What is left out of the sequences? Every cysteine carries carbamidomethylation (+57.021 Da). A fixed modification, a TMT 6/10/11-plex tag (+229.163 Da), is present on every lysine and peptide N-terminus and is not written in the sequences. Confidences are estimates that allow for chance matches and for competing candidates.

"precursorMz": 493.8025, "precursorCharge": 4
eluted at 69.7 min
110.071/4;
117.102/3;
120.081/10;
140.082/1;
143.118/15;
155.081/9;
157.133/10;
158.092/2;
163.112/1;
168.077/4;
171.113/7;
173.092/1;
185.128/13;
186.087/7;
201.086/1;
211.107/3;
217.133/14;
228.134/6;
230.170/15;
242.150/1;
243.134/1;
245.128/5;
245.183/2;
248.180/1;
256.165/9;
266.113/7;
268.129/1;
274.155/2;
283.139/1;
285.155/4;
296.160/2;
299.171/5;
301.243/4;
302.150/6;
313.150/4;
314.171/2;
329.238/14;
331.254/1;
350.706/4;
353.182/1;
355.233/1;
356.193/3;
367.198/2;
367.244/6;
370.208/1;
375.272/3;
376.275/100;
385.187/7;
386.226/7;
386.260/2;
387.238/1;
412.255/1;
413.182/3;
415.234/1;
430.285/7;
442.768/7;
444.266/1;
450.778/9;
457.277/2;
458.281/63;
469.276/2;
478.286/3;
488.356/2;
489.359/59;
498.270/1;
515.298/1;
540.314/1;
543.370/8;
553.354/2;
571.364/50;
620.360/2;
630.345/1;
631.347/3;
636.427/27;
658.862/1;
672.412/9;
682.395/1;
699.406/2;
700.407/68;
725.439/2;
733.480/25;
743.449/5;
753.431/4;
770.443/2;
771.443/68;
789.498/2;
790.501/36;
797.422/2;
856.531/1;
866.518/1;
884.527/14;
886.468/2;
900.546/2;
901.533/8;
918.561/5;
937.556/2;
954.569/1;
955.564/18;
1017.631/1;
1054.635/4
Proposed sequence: VEIEAIAVQGPFIK (confidence 99%)
Formula: C87[13C]8H156N18[15N]2O24
Backbone bonds with an ion: 13 of 13
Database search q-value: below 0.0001
Observed mass: 1971.181 Da
Order taken from the database: none
Assigned peaks:
mz,ion
376.28,y1 +K
489.36,y2 +I
245.18,y2 2+
636.43,y3 +F
733.48,y4 +P
367.24,y4 2+
790.50,y5 +G
918.56,y6 +Q
1017.63,y7 +V
329.24,b1 +V
458.28,b2 +E
571.36,b3 +I
700.41,b4 +E
771.44,b5 +A
884.53,b6 +I
955.56,b7 +A
1054.64,b8 +V
387.24,y5-NH3 2+
901.53,y6-NH3
553.35,b3-H2O
682.40,b4-H2O
753.43,b5-H2O
866.52,b6-H2O
937.56,b7-H2O
301.24,a1
430.29,a2
543.37,a3
672.41,a4
743.45,a5
856.53,a6
143.12,int AV-CO
155.08,int GP
157.13,int AI-CO
158.09,int QG-CO
171.11,int AV
173.09,int EA-CO
185.13,int AI
186.09,int QG
201.09,int EA
217.13,int PF-CO
228.13,int VQ
243.13,int EI
245.13,int PF
256.17,int AIA
283.14,int QGP
285.16,int VQG
296.16,int IEA-H2O
299.17,int AVQ
302.15,int GPF
314.17,int IEA
355.23,int AIAV
356.19,int AVQG
412.26,int IAVQ
415.23,int GPFI
120.08,imm. F
230.17,cleaved tag

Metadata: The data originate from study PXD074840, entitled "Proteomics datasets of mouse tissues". The sample derives from Mus musculus. Proteins were proteolysed with trypsin. Mass spectrometer Orbitrap Exploris 240, fragmentation HCD.